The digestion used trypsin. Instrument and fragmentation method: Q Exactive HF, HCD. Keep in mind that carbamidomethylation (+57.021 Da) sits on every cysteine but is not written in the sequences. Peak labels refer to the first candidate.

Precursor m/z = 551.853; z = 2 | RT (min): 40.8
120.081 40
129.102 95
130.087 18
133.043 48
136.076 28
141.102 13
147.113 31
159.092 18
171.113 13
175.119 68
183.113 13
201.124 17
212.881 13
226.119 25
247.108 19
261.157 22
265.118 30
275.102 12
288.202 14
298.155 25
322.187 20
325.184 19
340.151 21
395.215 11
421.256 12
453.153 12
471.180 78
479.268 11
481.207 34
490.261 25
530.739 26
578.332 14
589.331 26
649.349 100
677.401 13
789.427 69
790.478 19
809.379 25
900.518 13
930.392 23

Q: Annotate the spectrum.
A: y1 147.113, y2 261.157, y4 479.268, y5 578.332, y6 677.401, y7 790.478, y1-H2O 129.102, y1-NH3 130.087, b2-NH3 183.113, F immonium 120.081

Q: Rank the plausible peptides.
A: {"KAILVVFANK": "confident, 99%"}

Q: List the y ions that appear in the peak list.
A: y1, y2, y4, y5, y6 and y7.

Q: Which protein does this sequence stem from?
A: ADP-ribosylation factor-like protein 1 (ARL1, P40616), residues 118 to 127.